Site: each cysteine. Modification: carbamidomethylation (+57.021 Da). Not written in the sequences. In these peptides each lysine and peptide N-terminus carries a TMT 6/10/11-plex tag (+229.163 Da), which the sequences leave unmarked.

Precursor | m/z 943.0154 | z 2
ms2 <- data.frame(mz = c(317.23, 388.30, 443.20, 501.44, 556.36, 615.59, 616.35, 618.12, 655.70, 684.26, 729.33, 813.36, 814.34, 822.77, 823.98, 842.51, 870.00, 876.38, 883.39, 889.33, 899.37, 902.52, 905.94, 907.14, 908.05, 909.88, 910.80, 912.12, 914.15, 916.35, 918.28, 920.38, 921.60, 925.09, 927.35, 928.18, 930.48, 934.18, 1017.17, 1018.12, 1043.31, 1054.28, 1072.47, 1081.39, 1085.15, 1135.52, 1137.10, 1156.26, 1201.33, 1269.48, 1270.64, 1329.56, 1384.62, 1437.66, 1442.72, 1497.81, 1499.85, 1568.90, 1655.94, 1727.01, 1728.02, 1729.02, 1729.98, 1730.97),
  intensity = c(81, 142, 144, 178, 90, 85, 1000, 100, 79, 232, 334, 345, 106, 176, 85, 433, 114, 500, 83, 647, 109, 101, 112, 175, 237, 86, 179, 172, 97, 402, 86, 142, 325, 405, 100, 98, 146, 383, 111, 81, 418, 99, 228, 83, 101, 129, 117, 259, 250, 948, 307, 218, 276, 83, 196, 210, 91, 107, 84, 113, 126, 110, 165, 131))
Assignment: SALDLLTEEQIGPNR (99%)
Modifications: only the fixed ones
Formula: C78[13C]4H138N21[15N]O28
Precursor mass error: +0.4 ppm
Taxon: Homo sapiens
Residues the ladder does not order: T7-E8, P13-R15
Peak labels:
ion	m/z
y4	443.20
y5	556.36
y6	684.26
y7	813.36
y9	1043.31
y10	1156.26
y11	1269.48
y12	1384.62
y13	1497.81
y14	1568.90
b1	317.23
b2	388.30
b3	501.44
b4	616.35
b5	729.33
b6	842.51
b8	1072.47
b10	1329.56
b11	1442.72
b12	1499.85
prec-H2O^2+	934.18
y11 iso1	1270.64

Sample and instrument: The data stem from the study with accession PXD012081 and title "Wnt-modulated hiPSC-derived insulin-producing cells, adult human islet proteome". Origin (species): Homo sapiens. The sample: run type: fraction series; material: hiPSC-derived pancreatic endocrine cells and adult pancreatic islets (mixed in TMT pool); extract: basic pH reversed-phase peptide fraction. The enzyme used for digestion was trypsin. Instrument and fragmentation method: Orbitrap Fusion, CID. Low-resolution MS/MS; allow 0.5 m/z on fragment masses.